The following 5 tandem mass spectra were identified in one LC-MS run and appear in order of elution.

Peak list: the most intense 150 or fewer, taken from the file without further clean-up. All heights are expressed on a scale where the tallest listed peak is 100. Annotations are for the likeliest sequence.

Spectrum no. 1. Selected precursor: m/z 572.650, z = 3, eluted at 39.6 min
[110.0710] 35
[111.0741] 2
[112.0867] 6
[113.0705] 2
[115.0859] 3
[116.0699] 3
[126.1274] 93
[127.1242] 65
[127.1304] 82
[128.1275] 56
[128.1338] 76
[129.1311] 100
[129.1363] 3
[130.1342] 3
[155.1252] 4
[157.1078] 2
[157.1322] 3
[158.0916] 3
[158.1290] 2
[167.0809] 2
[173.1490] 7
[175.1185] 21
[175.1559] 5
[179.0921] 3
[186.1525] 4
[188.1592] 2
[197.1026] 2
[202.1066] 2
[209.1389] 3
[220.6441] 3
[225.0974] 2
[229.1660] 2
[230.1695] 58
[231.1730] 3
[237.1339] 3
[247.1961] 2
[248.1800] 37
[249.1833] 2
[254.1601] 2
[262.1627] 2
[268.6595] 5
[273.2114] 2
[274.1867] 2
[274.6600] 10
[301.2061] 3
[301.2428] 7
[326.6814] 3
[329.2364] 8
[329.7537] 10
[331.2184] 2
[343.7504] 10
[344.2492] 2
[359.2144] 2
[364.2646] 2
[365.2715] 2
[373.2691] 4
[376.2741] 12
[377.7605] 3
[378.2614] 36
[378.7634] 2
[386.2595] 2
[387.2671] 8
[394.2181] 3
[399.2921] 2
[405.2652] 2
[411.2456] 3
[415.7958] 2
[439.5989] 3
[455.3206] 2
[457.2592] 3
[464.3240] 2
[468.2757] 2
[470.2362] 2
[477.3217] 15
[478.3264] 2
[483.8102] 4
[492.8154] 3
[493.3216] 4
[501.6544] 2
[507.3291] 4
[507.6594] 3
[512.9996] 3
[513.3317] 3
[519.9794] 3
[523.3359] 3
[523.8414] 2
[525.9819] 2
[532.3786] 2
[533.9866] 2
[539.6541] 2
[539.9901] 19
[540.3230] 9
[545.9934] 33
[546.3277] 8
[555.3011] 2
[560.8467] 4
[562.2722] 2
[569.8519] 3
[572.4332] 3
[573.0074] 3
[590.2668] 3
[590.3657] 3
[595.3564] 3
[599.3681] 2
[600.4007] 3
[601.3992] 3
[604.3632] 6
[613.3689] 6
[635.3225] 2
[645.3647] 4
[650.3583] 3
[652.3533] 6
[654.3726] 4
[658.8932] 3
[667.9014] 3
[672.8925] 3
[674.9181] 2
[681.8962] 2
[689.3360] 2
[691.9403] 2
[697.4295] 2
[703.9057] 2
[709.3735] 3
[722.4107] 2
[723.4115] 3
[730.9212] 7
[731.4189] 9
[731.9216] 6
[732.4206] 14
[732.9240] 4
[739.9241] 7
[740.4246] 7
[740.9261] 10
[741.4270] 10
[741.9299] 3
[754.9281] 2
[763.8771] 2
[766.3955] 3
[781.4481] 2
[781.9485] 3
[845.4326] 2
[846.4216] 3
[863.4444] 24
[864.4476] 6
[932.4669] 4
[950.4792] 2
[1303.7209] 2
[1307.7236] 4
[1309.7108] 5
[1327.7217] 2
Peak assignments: y1 (175.1185) | y2 (274.1867) | y3 (411.2456) | y5 (555.3011) | y6 (652.3533) | y6^2 (326.6814) | y7 (709.3735) | y8 (766.3955) | y9 (863.4444) | b1 (329.2364) | b2^2 (343.7504) | y1-18 (157.1078) | y1-17 (158.0916) | y3-17 (394.2181) | y6-17 (635.3225) | y9-18 (845.4326) | y9-17 (846.4216) | y10-98 (932.4669) | y11-98^2 (645.3647) | b3-98^2 (378.2614) | b6-98^2 (483.8102) | b8-98^2 (560.8467) | b9-98^2 (604.3632) | b10-98^2 (672.8925) | a1 (301.2428) | prec-98^3 (539.9901) | immonium H (110.0710) | immonium R-17 (112.0867) | intact tag (230.1695) | reporter ion (126.1274) | reporter ion (127.1242) | reporter ion (127.1304) | reporter ion (128.1275) | reporter ion (128.1338) | reporter ion (129.1311) | reporter ion (129.1363) | reporter ion (130.1342) | immonium H+i (111.0741) | intact tag+i (231.1730) | b2^2+i (344.2492) | b3-98^2+i (378.7634) | prec-98^3+i (540.3230) | y9+i (864.4476)
Matches: {"(tmt)-VK(tmt)S(ph)PGGPGSHVR": 0.99}

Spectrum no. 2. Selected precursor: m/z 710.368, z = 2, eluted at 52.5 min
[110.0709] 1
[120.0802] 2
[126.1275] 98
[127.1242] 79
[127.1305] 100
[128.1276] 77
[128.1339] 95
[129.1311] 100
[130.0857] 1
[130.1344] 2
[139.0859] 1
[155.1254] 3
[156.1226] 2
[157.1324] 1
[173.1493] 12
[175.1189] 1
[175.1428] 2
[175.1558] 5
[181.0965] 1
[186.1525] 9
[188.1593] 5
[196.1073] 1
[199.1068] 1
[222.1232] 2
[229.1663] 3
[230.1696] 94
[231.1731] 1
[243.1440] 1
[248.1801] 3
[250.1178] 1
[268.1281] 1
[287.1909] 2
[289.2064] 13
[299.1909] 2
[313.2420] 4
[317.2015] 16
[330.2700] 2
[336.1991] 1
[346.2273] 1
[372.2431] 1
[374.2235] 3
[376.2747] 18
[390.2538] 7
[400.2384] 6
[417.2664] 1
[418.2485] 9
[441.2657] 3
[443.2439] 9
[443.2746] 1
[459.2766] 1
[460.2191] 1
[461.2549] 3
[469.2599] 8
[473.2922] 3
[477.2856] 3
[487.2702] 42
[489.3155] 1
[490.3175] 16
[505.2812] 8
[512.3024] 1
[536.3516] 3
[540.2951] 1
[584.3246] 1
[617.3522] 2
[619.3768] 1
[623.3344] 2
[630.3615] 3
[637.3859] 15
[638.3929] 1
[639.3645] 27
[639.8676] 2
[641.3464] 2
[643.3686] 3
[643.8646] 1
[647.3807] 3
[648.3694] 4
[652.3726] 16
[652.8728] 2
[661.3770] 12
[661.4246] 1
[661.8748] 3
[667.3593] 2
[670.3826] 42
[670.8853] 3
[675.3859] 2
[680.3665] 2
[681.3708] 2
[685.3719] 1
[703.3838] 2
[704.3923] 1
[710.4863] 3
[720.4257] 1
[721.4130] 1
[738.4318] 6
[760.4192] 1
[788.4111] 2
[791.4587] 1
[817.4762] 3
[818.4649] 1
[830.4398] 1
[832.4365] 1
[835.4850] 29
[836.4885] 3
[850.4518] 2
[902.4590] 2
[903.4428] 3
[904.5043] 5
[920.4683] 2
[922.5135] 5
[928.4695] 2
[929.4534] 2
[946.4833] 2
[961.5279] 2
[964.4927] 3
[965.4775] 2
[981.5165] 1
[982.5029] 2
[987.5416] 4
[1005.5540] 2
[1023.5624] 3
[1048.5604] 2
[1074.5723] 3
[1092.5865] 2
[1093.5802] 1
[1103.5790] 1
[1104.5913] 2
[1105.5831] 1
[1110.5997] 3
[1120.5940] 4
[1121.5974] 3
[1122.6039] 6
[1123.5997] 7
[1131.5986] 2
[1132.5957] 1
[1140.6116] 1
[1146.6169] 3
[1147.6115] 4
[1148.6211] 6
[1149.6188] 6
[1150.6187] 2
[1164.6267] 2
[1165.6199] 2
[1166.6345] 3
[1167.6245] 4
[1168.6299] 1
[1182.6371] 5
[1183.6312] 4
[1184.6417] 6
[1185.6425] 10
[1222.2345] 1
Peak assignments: y1 (376.2747) | y2 (490.3175) | y3 (637.3859) | y4 (738.4318) | y5 (835.4850) | b1 (317.2015) | b2 (418.2485) | y2-17 (473.2922) | y3-18 (619.3768) | y4-18 (720.4257) | y4-17 (721.4130) | y5-18 (817.4762) | y5-17 (818.4649) | y6-98 (904.5043) | y7-98 (1005.5540) | b2-18 (400.2384) | b3-98 (487.2702) | b4-98 (584.3246) | b5-98 (685.3719) | b6-98 (832.4365) | b7-98 (946.4833) | a1 (289.2064) | a2 (390.2538) | prec-98^2 (661.3770) | int PTFN (460.2191) | immonium F (120.0802) | intact tag (230.1696) | reporter ion (126.1275) | reporter ion (127.1242) | reporter ion (127.1305) | reporter ion (128.1276) | reporter ion (128.1339) | reporter ion (129.1311) | reporter ion (130.1344) | intact tag+i (231.1731) | y3+i (638.3929) | prec-98^2+i (661.8748) | y5+i (836.4885)
Matches: {"(tmt)-STS(ph)PTFNK(tmt)": 0.90, "(tmt)-ST(ph)SPTFNK(tmt)": 0.05}

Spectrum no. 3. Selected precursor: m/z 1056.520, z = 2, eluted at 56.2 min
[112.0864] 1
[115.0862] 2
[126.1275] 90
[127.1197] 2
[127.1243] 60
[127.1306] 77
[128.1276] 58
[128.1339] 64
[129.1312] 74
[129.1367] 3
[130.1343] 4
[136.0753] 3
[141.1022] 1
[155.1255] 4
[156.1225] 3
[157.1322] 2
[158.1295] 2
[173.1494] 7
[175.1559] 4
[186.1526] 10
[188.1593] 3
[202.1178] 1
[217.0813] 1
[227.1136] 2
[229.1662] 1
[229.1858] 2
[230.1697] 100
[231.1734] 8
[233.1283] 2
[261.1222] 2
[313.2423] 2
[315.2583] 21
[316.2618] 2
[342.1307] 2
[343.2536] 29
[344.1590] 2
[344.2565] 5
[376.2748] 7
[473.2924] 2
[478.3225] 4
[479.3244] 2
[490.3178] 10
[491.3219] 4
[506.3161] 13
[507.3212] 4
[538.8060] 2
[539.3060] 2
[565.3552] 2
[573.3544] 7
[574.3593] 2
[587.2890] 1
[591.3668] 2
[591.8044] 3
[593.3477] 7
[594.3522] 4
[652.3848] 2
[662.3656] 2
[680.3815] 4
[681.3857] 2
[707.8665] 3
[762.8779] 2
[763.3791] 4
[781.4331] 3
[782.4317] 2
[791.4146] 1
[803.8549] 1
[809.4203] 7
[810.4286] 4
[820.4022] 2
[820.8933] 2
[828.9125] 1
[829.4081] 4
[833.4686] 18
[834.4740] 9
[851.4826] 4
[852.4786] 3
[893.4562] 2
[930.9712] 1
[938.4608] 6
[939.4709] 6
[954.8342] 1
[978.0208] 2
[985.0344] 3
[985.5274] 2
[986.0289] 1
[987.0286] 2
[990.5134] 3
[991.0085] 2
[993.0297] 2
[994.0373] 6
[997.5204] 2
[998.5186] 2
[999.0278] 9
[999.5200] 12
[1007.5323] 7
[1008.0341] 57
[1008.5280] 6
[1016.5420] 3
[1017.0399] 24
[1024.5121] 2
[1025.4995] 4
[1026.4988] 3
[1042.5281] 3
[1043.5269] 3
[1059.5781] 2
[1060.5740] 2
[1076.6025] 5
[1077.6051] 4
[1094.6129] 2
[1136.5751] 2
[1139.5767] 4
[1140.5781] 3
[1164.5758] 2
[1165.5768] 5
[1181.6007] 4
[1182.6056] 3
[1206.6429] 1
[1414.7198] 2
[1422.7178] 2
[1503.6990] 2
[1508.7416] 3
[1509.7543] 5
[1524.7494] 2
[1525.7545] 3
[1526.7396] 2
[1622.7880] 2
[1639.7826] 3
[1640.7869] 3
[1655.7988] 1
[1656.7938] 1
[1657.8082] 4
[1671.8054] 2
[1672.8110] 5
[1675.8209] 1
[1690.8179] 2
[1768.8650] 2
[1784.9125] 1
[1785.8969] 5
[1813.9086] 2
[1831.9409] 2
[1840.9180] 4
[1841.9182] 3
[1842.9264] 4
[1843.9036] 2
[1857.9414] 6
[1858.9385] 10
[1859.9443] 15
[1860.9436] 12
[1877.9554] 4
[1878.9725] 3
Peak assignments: y1 (376.2748) | y2 (490.3178) | b1 (343.2536) | b2 (506.3161) | b3 (593.3477) | b4 (680.3815) | b5 (809.4203) | b6 (938.4608) | b7 (1025.4995) | b8 (1181.6007) | y2-17 (473.2924) | y3-98 (573.3544) | y5-98 (833.4686) | y7-98 (1076.6025) | y7-98^2 (538.8060) | y11-98 (1508.7416) | y12-98 (1671.8054) | b4-18 (662.3656) | b5-18 (791.4146) | b8-17 (1164.5758) | b11-98 (1524.7494) | b11-98^2 (762.8779) | a1 (315.2583) | a2 (478.3225) | a3 (565.3552) | a4 (652.3848) | a5 (781.4331) | prec-98^2 (1007.5323) | immonium R-17 (112.0864) | immonium Y (136.0753) | intact tag (230.1697) | reporter ion (126.1275) | reporter ion (127.1197) | reporter ion (127.1243) | reporter ion (127.1306) | reporter ion (128.1276) | reporter ion (128.1339) | reporter ion (129.1312) | reporter ion (129.1367) | reporter ion (130.1343) | intact tag+i (231.1734) | a1+i (316.2618) | b1+i (344.2565) | a2+i (479.3244) | y2+i (491.3219) | b2+i (507.3212) | y3-98+i (574.3593) | b3+i (594.3522) | b4+i (681.3857) | a5+i (782.4317) | b5+i (810.4286) | y5-98+i (834.4740) | b6+i (939.4709) | b7+i (1026.4988) | y7-98+i (1077.6051) | b8+i (1182.6056) | y11-98+i (1509.7543) | b11-98+i (1525.7545)
Matches: {"(tmt)-LYSSEESRPYT(ph)NK(tmt)": 0.90, "(tmt)-LYSSEES(ph)RPYTNK(tmt)": 0.05}

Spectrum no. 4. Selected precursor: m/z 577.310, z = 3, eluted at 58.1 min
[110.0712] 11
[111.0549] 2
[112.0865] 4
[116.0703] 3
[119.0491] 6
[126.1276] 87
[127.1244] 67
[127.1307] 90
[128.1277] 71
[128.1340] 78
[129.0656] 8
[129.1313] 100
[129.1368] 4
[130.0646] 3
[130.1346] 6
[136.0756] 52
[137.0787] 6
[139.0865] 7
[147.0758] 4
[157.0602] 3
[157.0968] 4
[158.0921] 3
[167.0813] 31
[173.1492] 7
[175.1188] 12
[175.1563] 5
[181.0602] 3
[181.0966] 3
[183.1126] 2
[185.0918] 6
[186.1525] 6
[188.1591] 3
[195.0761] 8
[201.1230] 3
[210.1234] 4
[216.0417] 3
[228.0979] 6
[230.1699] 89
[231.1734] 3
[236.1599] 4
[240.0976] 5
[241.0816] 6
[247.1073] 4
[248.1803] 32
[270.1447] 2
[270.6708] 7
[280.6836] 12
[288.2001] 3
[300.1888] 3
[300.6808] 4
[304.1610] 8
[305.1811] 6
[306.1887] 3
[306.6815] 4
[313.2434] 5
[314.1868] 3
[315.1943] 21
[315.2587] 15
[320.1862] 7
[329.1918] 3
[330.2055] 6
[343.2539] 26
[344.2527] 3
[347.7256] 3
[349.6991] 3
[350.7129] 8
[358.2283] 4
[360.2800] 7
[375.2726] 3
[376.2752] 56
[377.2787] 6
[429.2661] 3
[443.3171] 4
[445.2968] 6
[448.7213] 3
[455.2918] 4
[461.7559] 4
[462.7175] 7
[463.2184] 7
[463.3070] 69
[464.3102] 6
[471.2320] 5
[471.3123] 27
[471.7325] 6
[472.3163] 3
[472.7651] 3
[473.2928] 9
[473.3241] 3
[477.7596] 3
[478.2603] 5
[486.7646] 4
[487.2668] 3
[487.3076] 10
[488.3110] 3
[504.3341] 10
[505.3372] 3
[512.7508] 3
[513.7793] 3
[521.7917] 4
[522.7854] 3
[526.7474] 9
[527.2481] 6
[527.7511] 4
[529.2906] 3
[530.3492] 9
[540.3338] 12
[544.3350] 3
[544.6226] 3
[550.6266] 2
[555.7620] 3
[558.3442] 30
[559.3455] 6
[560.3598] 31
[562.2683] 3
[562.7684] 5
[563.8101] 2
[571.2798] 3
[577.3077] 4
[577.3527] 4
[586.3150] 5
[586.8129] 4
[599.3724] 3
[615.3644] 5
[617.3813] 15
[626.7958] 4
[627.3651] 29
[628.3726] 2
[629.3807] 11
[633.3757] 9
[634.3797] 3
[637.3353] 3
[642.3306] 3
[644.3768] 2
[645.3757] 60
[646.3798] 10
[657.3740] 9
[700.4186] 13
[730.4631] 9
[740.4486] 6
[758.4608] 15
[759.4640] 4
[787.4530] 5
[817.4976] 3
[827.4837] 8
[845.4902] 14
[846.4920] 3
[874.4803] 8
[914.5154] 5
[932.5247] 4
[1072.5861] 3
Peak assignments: y1 (376.2752) | y2 (463.3070) | y3 (560.3598) | y3^2 (280.6836) | b1 (343.2539) | b2 (471.3123) | b3 (558.3442) | b4 (645.3757) | b5 (758.4608) | b6 (845.4902) | b7 (932.5247) | y2-18 (445.2968) | y4-98 (629.3807) | y4-98^2 (315.1943) | y5-98 (700.4186) | y5-98^2 (350.7129) | y6-98 (787.4530) | y7-98 (874.4803) | b3-18 (540.3338) | b4-18 (627.3651) | b5-18 (740.4486) | b6-18 (827.4837) | b7-18 (914.5154) | b9-98 (1072.5861) | a1 (315.2587) | a2 (443.3171) | a3 (530.3492) | a4 (617.3813) | a5 (730.4631) | a6 (817.4976) | prec^3 (577.3077) | int PS-28 (157.0968) | int PS-18 (167.0813) | int SL-18 (183.1126) | int PS (185.0918) | int SL (201.1230) | intact tag (230.1699) | reporter ion (126.1276) | reporter ion (127.1244) | reporter ion (127.1307) | reporter ion (128.1277) | reporter ion (128.1340) | reporter ion (129.1313) | reporter ion (129.1368) | reporter ion (130.1346) | intact tag+i (231.1734) | y1+i (377.2787) | y2+i (464.3102) | b2+i (472.3163) | b3+i (559.3455) | b4-18+i (628.3726) | b4+i (646.3798) | b5+i (759.4640) | b6+i (846.4920)
Matches: {"(tmt)-IQSSLSSAS(ph)PSK(tmt)": 0.99}

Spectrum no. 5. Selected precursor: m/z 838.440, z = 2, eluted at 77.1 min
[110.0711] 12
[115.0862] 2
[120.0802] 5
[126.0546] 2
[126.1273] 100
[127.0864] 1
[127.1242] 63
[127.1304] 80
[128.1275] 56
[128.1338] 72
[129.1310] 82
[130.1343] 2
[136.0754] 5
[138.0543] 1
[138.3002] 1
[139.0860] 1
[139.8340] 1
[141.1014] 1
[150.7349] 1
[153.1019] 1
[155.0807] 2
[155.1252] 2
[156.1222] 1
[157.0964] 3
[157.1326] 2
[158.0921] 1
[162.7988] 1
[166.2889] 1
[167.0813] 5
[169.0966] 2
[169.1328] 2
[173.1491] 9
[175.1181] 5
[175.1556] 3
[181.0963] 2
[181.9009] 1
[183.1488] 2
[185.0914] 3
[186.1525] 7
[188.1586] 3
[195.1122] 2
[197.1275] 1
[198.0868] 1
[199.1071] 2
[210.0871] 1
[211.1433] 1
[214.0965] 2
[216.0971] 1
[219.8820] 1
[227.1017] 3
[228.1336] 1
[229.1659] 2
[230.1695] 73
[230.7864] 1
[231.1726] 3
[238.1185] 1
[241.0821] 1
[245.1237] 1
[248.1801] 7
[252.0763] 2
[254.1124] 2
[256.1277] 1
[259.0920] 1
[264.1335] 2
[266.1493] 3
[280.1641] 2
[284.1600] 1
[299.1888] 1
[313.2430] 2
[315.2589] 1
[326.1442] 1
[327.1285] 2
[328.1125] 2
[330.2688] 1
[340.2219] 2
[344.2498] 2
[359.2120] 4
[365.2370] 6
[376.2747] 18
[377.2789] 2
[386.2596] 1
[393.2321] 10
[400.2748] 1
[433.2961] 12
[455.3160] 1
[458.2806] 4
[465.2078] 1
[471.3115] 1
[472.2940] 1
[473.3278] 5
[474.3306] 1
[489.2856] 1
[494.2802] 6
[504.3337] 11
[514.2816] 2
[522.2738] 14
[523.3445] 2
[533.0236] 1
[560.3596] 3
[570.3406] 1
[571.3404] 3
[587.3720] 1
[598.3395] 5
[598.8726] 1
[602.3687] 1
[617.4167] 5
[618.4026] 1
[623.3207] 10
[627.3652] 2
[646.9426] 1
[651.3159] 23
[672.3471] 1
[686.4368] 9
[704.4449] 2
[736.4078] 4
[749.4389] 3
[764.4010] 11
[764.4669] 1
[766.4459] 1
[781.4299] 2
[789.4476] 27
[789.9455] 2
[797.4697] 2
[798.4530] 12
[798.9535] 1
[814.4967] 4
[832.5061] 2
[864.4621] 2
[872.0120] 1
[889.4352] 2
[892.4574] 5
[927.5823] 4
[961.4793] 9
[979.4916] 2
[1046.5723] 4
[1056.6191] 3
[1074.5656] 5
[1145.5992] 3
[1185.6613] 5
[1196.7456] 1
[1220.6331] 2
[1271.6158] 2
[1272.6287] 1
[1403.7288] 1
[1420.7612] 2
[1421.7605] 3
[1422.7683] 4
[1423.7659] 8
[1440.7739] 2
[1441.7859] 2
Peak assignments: y1 (376.2747) | y2 (433.2961) | y3 (504.3337) | y4 (617.4167) | b1 (393.2321) | b2 (522.2738) | b3 (651.3159) | b4 (764.4010) | b5 (892.4574) | y5-98 (686.4368) | y6-98 (814.4967) | y7-98 (927.5823) | y8-98 (1056.6191) | y9-98 (1185.6613) | b6-98 (961.4793) | b7-98 (1074.5656) | b8-98 (1145.5992) | a1 (365.2370) | a2 (494.2802) | a3 (623.3207) | a4 (736.4078) | a5 (864.4621) | prec-98^2 (789.4476) | int EE-18 (241.0821) | int EE (259.0920) | immonium Y (136.0754) | intact tag (230.1695) | reporter ion (126.1273) | reporter ion (127.1242) | reporter ion (127.1304) | reporter ion (128.1275) | reporter ion (128.1338) | reporter ion (129.1310) | reporter ion (130.1343) | intact tag+i (231.1726) | y1+i (377.2789) | prec-98^2+i (789.9455)
Matches: {"(tmt)-YEELQS(ph)LAGK(tmt)": 0.99}

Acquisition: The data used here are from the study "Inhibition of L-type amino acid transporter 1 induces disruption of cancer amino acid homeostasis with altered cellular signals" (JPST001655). Derived from Homo sapiens. Conditions of this sample: material: biliary tract cancer cells; strain: KKU-100; time: 15 min; extract: Fe(III)-IMAC phosphopeptide enrichment. The proteins underwent trypsin digestion. The instrument in this experiment was Q Exactive.